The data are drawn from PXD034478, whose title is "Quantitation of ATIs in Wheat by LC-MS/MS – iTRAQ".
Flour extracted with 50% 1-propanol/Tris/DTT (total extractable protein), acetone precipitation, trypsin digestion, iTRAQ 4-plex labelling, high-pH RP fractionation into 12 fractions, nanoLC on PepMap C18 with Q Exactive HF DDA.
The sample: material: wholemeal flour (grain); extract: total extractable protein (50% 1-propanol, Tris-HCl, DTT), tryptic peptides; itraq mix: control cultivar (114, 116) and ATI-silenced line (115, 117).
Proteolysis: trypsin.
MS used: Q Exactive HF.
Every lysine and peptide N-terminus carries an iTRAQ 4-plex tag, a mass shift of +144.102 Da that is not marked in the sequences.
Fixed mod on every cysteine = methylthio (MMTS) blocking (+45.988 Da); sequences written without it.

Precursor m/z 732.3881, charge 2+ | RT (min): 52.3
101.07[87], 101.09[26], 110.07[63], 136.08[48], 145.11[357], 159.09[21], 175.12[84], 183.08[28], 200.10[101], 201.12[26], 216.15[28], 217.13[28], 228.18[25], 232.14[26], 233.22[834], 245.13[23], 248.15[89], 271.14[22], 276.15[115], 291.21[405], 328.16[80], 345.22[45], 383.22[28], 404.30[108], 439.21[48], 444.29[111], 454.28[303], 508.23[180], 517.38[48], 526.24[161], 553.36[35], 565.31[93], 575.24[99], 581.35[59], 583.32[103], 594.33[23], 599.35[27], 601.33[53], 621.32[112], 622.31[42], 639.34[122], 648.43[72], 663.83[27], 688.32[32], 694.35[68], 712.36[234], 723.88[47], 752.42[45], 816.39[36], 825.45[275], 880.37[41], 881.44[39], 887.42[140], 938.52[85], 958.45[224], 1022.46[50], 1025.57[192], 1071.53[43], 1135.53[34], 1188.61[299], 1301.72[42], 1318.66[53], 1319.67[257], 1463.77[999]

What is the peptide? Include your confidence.
MYSLIEEYK
Chance of being right: 0.99

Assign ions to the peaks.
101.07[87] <?>, 101.09[26] <?>, 110.07[63] <?>, 136.08[48] <imm Y>, 145.11[357] <tag ion>, 159.09[21] <?>, 175.12[84] <?>, 183.08[28] <?>, 200.10[101] <?>, 201.12[26] <?>, 216.15[28] <?>, 217.13[28] <?>, 228.18[25] <?>, 232.14[26] <?>, 233.22[834] <?>, 245.13[23] <?>, 248.15[89] <a1>, 271.14[22] <?>, 276.15[115] <b1>, 291.21[405] <y1>, 328.16[80] <?>, 345.22[45] <?>, 383.22[28] <?>, 404.30[108] <?>, 439.21[48] <b2>, 444.29[111] <?>, 454.28[303] <y2>, 508.23[180] <b3-H2O>, 517.38[48] <?>, 526.24[161] <b3>, 553.36[35] <?>, 565.31[93] <y3-H2O>, 575.24[99] <?>, 581.35[59] <?>, 583.32[103] <y3>, 594.33[23] <?>, 599.35[27] <?>, 601.33[53] <?>, 621.32[112] <b4-H2O>, 622.31[42] <?>, 639.34[122] <b4>, 648.43[72] <?>, 663.83[27] <?>, 688.32[32] <?>, 694.35[68] <y4-H2O>, 712.36[234] <y4>, 723.88[47] <p-NH3(2+)>, 752.42[45] <b5>, 816.39[36] <?>, 825.45[275] <y5>, 880.37[41] <?>, 881.44[39] <?>, 887.42[140] <?>, 938.52[85] <y6>, 958.45[224] <?>, 1022.46[50] <?>, 1025.57[192] <y7>, 1071.53[43] <?>, 1135.53[34] <?>, 1188.61[299] <y8>, 1301.72[42] <?>, 1318.66[53] <?>, 1319.67[257] <?>, 1463.77[999] <p>

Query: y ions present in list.
y1, y2, y3, y4, y5, y6, y7 and y8.

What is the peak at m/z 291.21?
m/z 291.21, ion y1, the last residue (K), charge 1+.